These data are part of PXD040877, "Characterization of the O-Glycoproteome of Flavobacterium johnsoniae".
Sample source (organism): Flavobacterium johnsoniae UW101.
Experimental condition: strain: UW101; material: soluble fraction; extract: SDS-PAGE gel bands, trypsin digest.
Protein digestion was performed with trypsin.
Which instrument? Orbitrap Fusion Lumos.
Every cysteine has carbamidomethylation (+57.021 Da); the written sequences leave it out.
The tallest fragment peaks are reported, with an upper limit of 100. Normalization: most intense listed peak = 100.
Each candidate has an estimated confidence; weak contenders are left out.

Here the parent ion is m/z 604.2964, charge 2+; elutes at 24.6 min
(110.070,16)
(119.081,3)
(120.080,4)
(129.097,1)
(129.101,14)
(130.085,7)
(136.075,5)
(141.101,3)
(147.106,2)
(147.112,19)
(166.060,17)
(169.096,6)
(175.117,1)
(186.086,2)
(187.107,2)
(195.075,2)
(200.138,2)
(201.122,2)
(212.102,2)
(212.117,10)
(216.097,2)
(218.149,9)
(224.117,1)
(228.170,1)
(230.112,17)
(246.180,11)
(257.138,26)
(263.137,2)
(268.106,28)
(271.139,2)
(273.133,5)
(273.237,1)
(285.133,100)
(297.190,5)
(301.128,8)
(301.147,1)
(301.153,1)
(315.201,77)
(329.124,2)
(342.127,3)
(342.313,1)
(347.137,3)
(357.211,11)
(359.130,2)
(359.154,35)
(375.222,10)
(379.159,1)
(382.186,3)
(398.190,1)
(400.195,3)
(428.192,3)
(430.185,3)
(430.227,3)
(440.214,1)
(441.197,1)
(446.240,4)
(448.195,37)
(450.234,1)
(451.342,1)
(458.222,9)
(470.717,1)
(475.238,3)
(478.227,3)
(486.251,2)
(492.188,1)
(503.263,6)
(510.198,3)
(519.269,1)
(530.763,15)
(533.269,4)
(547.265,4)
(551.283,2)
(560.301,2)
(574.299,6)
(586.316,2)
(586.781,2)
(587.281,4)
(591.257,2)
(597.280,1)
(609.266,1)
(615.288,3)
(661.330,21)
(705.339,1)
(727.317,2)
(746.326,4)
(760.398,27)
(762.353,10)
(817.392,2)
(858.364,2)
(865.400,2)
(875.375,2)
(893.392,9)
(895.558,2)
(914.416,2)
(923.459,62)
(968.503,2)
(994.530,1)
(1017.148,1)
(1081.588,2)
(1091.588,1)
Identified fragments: b2 (285.13); y3 (315.20); y9 (923.46); b3 (448.20); y8 (760.40); a2 (257.14); y7 (661.33); y1 (147.11); imm(H) (110.07); y10^2+ (530.76); y1-H2O (129.10); b7 (762.35); y2 (218.15); b8 (893.39); internal-HY (301.13); y1-NH3 (130.09); y6 (574.30); y5 (503.26); internal-PA (169.10); y3-H2O (297.19); imm(Y) (136.08); internal-HY-CO (273.13); imm(F) (120.08); b4 (547.27); y4 (446.24); internal-SAGM (347.14); internal-HYV (400.20); b3-H2O (430.19); internal-PA-CO (141.10); b8-H2O (875.38); a8 (865.40); internal-SAG (216.10); y2-NH3 (201.12); internal-YV (263.14); internal-VS (187.11); y2-H2O (200.14); a4 (519.27); b6 (705.34)
Proposed sequence: FHYVSAGMPAK
Conf.: 99%
Alternative assignments: n/a
Molecular formula: C56H82N14O14S
Theoretical neutral mass: 1206.5856 Da
Intensity explained: 68%
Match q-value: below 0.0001
From protein: Fused isobutyryl-CoA mutase (icmF, A5FHG1)
Protein's organism: Flavobacterium johnsoniae
Precursor neutral mass: 1206.578 Da
Order not shown by the fragments: none